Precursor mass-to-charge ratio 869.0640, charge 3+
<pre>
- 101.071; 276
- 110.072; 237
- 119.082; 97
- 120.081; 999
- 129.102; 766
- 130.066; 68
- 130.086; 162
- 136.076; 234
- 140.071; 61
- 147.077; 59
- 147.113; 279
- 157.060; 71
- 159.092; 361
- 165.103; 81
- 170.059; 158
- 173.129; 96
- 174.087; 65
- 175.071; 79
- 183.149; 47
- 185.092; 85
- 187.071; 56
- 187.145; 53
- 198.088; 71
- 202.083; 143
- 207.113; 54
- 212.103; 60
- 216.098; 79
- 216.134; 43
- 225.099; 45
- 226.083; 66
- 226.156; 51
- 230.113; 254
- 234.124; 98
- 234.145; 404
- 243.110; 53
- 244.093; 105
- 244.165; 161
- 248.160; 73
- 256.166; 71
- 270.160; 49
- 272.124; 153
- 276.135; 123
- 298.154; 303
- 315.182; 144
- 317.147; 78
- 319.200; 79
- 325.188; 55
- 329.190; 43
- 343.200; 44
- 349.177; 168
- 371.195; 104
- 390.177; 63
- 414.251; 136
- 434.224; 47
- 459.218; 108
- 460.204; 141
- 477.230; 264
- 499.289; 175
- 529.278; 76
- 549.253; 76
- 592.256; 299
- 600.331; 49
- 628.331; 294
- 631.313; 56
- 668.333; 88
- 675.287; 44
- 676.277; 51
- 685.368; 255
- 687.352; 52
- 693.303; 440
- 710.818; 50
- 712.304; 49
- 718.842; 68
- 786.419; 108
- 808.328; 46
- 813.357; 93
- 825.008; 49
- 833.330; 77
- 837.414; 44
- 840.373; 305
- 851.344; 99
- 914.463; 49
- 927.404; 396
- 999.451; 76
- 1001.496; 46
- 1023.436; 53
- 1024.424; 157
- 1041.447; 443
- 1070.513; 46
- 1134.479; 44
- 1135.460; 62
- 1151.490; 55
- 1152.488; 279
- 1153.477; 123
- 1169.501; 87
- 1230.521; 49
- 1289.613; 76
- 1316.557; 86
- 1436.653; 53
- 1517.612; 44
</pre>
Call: WKVDGVTQSSSNFQNSFTDQDSK 99%
Modified residues: none
Molecular formula: C111H165N31O42
Precursor mass error: -1.0 ppm
Bond coverage: 18 of 22
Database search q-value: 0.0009
Observed mass: 2604.170 Da
Stretches of unproven order: W1-K2, G5-V6, S10-N12
Fragment annotation:
  147.11 y1+ +K
  234.15 y2+ +S
  349.18 y3+ +D
  477.23 y4+ +Q
  592.26 y5+ +D
  693.30 y6+ +T
  840.37 y7+ +F
  927.40 y8+ +S
  1041.45 y9+ +N
  1169.50 y10+ +Q
  1316.56 y11+ +F
  315.18 b2+ +WK
  414.25 b3+ +V
  529.28 b4+ +D
  685.37 b6+ +GV
  786.42 b7+ +T
  914.46 b8+ +Q
  1001.50 b9+ +S
  1289.61 b12+ +SSN
  718.84 b13++ +F
  129.10 y1-H2O+
  130.09 y1-NH3+
  216.13 y2-H2O+
  459.22 y4-H2O+
  460.20 y4-NH3+
  230.11 y4-H2O++
  675.29 y6-H2O+
  676.28 y6-NH3+
  1023.44 y9-H2O+
  1024.42 y9-NH3+
  1151.49 y10-H2O+
  1152.49 y10-NH3+
  298.15 b2-NH3+
  668.33 b6-NH3+
  1070.51 b10-H2O+
  147.08 int SS-CO
  157.06 int SS-H2O
  174.09 int SN-CO
  175.07 int SS
  198.09 int QS-H2O
  202.08 int SN
  216.10 int QS
  243.11 int QN
  244.09 int DQ
  272.12 int VDG
  276.14 int FQ
  317.15 int TQS
  343.20 int KVD
  390.18 int NFQ
  101.07 Imm-Q
  120.08 Imm-F
  159.09 Imm-W

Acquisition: The digesting enzyme was trypsin. For these measurements the instrument was Q Exactive HF.